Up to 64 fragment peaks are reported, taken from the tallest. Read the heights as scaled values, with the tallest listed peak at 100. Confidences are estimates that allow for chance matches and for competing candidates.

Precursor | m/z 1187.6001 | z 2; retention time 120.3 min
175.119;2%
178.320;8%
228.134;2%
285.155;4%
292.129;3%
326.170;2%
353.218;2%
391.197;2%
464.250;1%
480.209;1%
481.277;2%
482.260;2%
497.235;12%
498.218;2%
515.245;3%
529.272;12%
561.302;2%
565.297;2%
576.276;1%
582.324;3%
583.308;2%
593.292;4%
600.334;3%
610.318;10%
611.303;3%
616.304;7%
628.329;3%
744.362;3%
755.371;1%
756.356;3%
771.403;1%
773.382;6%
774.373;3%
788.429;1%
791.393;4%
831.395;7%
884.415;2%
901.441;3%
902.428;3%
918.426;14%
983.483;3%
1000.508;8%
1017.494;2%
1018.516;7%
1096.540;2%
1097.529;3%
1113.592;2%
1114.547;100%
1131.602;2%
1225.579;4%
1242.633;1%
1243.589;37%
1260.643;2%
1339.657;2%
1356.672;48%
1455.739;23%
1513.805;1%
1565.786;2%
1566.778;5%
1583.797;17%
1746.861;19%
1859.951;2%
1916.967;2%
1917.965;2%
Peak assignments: y1 at 175.119, internal LN at 228.134, internal LNG at 285.155, internal YQ at 292.129, b3-H2O at 326.170, internal YQV at 391.197, b5-H2O at 497.235, b5-NH3 at 498.218, b5 at 515.245, y4 at 529.272, a6 at 600.334, b6-H2O at 610.318, b6-NH3 at 611.303, y5 at 616.304, b6 at 628.329, y6 at 744.362, b7-H2O at 773.382, b7 at 791.393, y7 at 831.395, b8-H2O at 901.441, b8-NH3 at 902.428, y8 at 918.426, b9-H2O at 1000.508, y9 at 1017.494, b9 at 1018.516, y10-H2O at 1096.540, y10-NH3 at 1097.529, b10-H2O at 1113.592, y10 at 1114.547, b10 at 1131.602, y11-H2O at 1225.579, b11-H2O at 1242.633, y11 at 1243.589, b11 at 1260.643, y12-NH3 at 1339.657, y12 at 1356.672, y13 at 1455.739, y14-H2O at 1565.786, y14-NH3 at 1566.778, y14 at 1583.797, y15 at 1746.861, y16 at 1859.951, y17 at 1916.967, y17 isotope at 1917.965
Top hit: ETLNGLYQVLEPVSSQSPQER, probability 0.99
Modified residues: none
Calculated monoisotopic mass: 2373.1812 Da
Share of listed intensity explained: 89%
Bonds covered: 15 of 20
Precursor neutral mass: 2373.186 Da
Residues the ladder does not order: E1-N4, P18-E20

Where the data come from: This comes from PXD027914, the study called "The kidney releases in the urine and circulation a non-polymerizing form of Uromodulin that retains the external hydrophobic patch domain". Sample details: organism: Homo sapiens; method: Orbitrap Fusion Lumos, trypsin digest, EThcD. The protease used was trypsin. These are HCD spectra.